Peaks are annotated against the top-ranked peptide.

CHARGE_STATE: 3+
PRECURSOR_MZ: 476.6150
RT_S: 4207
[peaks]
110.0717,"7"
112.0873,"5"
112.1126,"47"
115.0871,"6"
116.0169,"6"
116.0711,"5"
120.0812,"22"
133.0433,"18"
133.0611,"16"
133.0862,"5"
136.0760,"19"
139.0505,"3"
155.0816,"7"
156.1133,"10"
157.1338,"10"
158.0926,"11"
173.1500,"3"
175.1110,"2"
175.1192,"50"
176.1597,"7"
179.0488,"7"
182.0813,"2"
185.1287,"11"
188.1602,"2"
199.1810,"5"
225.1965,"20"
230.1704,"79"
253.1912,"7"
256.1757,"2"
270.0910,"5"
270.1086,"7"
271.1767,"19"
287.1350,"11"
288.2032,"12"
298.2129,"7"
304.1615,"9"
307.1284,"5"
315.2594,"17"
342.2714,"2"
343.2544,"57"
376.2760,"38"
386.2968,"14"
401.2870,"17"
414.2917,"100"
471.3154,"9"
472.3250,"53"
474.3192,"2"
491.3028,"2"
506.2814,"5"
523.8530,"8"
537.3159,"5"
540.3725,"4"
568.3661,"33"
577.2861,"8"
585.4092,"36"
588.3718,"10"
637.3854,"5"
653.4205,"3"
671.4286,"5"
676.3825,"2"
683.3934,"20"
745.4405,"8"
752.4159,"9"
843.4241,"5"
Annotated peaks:
R-NH3 immonium	112.09
C(cam) immonium	133.04
internal-PG	155.08
internal-LA-CO	157.13
y1-NH3	158.09
y1	175.12
internal-LA	185.13
cleaved tag	230.17
internal-PGN[+0.9840]	270.11
y2-NH3	271.18
y2	288.20
internal-LAI	298.21
a1	315.26
b1	343.25
a2	386.30
y3	401.29
b2	414.29
y4	472.33
a4	540.37
b4	568.37
y5	585.41
b5	683.39
y6	745.44
b6	843.42
What it could be:
1. [+229.1629]-LAPGN[+0.9840]C[+57.0215]LAILR [0.99]
Modified residues: a TMT 6/10/11-plex tag on the N-terminus, deamidation on N5 and carbamidomethylation on C6
Formula: C60[13C]4H111N16[15N]O17S
Share of listed intensity explained: 63%
Bonds covered: 9 of 10
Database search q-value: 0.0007
From protein: Kelch-like protein 41 (Klhl41, A2AUC9)

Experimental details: Sample: Mus musculus. Sample details: material: skeletal muscle. Proteins were cut into peptides with trypsin. Instrument | Q Exactive HF.